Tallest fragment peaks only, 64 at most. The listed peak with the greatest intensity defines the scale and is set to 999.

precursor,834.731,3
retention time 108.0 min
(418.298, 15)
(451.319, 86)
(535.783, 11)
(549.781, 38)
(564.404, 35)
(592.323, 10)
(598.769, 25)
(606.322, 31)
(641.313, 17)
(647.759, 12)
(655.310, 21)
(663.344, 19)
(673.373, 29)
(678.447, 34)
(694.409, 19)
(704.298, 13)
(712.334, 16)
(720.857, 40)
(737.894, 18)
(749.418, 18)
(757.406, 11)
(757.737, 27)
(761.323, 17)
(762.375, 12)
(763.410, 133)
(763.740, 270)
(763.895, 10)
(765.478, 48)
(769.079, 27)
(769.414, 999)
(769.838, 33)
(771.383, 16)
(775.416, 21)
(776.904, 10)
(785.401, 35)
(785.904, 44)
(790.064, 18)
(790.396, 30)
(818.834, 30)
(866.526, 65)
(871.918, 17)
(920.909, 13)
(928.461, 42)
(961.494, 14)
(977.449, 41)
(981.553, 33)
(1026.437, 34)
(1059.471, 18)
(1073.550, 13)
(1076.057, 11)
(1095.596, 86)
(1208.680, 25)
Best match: [+304.2071]-LFES[+79.9663]S[+79.9663]EHINDTSNLK[+304.2071] (confidence 99%)
Modified residues: a TMTpro tag on the N-terminus, phosphorylation on S4, phosphorylation on S5 and a TMTpro tag on K15
Share of listed intensity explained: 27%
Backbone bonds with an ion: 12 of 14
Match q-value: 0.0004
From protein: Protein EVI2B (Evi2b, Q8VD58)
Protein positions: 292-306
Taxon: Mus musculus
Neutral mass: 2501.171 Da
Residues the ladder does not order: F2-E3
Fragment matches: 451.319 y1 | 564.404 y2 | 678.447 y3 | 765.478 y4 | 866.526 y5 | 981.553 y6 | 1095.596 y7 | 1208.680 y8 | 673.373 y9 2+ | 737.894 y10 2+ | 418.298 b1 | 694.409 b3 | 647.759 b7 2+ | 704.298 b8 2+ | 761.323 b9 2+ | 818.834 b10 2+ | 1026.437 b14 2+ | 1059.471 b6-H3PO4 | 598.769 b7-H3PO4 2+ | 655.310 b8-H3PO4 2+ | 712.334 b9-H3PO4 2+ | 920.909 b13-H3PO4 2+ | 977.449 b14-H3PO4 2+

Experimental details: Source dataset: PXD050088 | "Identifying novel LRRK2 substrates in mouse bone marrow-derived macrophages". organism=Mus musculus. Sample conditions: material: bone marrow-derived macrophages. The protein sample was treated with trypsin for digestion. Data were collected with CID fragmentation on Orbitrap Eclipse.